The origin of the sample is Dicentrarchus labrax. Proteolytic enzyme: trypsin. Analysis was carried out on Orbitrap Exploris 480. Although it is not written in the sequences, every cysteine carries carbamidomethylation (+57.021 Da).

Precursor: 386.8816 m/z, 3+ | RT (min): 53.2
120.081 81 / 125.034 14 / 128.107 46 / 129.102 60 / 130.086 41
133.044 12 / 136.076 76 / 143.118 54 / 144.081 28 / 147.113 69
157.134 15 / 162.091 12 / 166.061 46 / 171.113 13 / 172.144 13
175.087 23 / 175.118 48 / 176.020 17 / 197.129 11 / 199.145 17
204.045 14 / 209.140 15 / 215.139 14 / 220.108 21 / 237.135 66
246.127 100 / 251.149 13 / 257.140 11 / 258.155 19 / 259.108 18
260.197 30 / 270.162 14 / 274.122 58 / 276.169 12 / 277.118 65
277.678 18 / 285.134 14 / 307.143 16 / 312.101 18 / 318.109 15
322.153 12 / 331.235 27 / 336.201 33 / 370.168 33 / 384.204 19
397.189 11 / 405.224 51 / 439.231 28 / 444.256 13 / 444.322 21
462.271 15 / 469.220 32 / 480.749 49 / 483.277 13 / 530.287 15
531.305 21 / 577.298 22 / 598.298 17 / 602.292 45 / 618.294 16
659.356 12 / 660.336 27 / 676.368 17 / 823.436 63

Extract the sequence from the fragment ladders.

Charge 3+ and m/z 386.8816 put the neutral mass of the precursor at 1157.623 Da.

y series, read from the C-terminus, beginning at water plus a proton (19.018):
y1 147.113: +128.095 = K
y2 260.197: +113.084 = L/I
y(n) 462.271: +202.074 = tentatively A + M, or D + S, order unknown
y(n) 577.298: +115.027 = D
y(n) 676.368: +99.070 = V
y(n) 823.436: +147.068 = F
From the end of the y ladder to the whole peptide (MH+): 335.19 = residues not identified by this step

Start at 1.007 (a proton) and follow the b series from the N-terminus:
b2 199.145: +198.138 = tentatively V + V
b3 336.201: +137.056 = H
b4 483.277: +147.076 = F

Sequence with mass gaps: [198.138 Da]HFVD[202.074 Da]LK. Each L may be isoleucine.

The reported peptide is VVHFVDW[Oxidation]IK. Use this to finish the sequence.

The gap of 198.138 is VV, calculated 198.137.
The gap of 202.074 is W[Oxidation], calculated 202.074.
Calculated mass 1157.623 Da; observed 1157.623 Da.

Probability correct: 90%
Identified fragments: immonium F = 120.081 | y1-H2O = 129.102 | y1-NH3 = 130.086 | y1 = 147.113 | b2 = 199.145 | y2 = 260.197 | b3 = 336.201 | internal VHF = 384.204 | y3 = 462.271 | y7²⁺ = 480.749 | b4 = 483.277 | y8²⁺ = 530.287 | y4 = 577.298 | y5 = 676.368 | y6 = 823.436